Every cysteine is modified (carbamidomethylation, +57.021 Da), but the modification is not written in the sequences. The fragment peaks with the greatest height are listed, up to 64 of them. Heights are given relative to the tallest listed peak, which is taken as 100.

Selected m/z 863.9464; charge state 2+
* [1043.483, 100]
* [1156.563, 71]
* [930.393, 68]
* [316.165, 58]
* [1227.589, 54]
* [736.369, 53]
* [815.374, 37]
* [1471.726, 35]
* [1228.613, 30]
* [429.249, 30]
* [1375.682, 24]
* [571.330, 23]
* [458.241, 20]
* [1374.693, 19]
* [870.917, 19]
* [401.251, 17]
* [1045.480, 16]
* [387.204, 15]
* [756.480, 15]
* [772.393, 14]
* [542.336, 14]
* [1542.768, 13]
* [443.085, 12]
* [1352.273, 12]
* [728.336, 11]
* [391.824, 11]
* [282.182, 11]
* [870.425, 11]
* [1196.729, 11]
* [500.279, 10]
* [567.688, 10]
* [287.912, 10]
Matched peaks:
y6 728.336
y7 815.374
y8 930.393
y9 1043.483
y10 1156.563
y11 1227.589
y12 1374.693
y13 1471.726
y13(2+) 736.369
y14 1542.768
b5 500.279
b6 571.330
y3-NH3 316.165
int. AAPF 387.204
int. PFAI 429.249
int. PFAIL 542.336
Ranking: {"IAAPFAILDSMYTASR": 0.99}
Monoisotopic mass: 1725.8760 Da
Cleavages seen: 9 of 15
From protein: Uncharacterized protein (HNV28_10790, A0A7Y4MQF2)
Protein positions: 183-198
Organism: Myxococcus xanthus
Precursor neutral mass: 1725.878 Da

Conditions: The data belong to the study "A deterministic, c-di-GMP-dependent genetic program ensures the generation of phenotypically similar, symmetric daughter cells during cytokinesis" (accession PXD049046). Species of origin: Myxococcus xanthus. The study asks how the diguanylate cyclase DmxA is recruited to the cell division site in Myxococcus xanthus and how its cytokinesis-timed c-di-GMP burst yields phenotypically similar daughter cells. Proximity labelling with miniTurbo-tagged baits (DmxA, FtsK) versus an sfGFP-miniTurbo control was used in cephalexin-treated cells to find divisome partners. Conditions of this sample: material: cells; treatment: biotin 100 µM and cephalexin 35 µg/ml; time: 4 h; medium: 1% CTT liquid medium; extract: streptavidin enrichment of biotinylated proteins, on-bead tryptic digest. The protein sample was treated with trypsin for digestion. The instrument in this experiment was Orbitrap Exploris 480; ions were fragmented by HCD.